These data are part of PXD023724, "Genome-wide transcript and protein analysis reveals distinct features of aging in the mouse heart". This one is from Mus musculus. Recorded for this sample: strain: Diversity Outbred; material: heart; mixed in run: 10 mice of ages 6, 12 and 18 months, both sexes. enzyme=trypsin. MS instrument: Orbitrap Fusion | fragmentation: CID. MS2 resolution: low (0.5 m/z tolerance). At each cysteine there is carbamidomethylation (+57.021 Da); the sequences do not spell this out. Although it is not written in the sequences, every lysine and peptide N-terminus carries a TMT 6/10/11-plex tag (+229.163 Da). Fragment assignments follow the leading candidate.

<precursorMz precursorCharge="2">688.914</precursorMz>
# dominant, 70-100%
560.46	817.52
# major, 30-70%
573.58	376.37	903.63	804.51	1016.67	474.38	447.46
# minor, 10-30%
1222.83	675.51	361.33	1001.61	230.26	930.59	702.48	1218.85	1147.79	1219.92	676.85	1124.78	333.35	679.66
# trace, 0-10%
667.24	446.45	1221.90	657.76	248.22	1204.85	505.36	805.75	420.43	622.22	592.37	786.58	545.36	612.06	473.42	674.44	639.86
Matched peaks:
| m/z | ion |
|---|---|
| 376.37 | y1 |
| 447.46 | y2 |
| 560.46 | y3 |
| 675.51 | y4 |
| 804.51 | y5 |
| 903.63 | y6 |
| 1016.67 | y7 |
| 361.33 | b1 |
| 474.38 | b2 |
| 573.58 | b3 |
| 702.48 | b4 |
| 817.52 | b5 |
| 930.59 | b6 |
| 1001.61 | b7 |
| 786.58 | y5-H2O |
| 333.35 | a1 |
| 446.45 | a2 |
| 545.36 | a3 |
| 674.44 | a4 |
Best hit: MLVEDIAK
Probability: 0.99
Also possible: none
Mods: only the fixed ones
Explained intensity: 75%
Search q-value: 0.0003
Protein: Glutathione hydrolase 5 proenzyme (Ggt5, Q9Z2A9)
Observed mass: 1375.813 Da
Order not fixed by the main ion series: none